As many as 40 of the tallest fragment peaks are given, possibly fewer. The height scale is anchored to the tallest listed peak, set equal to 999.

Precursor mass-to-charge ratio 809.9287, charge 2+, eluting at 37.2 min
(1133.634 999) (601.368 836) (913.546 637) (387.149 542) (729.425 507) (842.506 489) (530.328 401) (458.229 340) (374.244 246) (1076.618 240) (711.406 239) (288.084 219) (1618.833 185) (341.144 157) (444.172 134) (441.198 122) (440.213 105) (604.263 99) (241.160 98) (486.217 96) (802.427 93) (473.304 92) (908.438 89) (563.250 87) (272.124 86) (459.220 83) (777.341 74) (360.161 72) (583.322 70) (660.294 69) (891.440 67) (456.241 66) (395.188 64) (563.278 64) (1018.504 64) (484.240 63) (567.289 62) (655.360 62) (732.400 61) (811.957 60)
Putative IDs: {"VDDGVGYALQAGVNIK": "very strong"}
Mods: none; Monoisotopic mass: 1617.8362 Da; Precursor mass error: +4.1 ppm; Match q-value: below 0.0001; Species: Caulobacter vibrioides; Precursor neutral mass: 1617.843 Da
Identified fragments: y11 = 1133.63, y6 = 601.37, y9 = 913.55, b4 = 387.15, y7 = 729.43, y8 = 842.51, y5 = 530.33, y3 = 374.24, y10 = 1076.62, int(DDG) = 288.08, precursor = 1618.83, b5 = 486.22, y4 = 473.30, int(DGV) = 272.12, b8 = 777.34

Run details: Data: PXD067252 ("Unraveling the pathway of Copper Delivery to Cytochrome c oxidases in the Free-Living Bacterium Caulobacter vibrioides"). Taxon: Caulobacter vibrioides NA1000. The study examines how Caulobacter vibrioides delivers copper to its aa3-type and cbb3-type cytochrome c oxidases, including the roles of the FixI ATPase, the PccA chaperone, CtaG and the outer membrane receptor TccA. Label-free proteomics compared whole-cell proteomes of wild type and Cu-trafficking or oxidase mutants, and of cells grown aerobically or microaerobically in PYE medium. The sample: strain: NA1000; material: whole cells. Digestion enzyme: trypsin. Mass spectrometer: timsTOF Pro.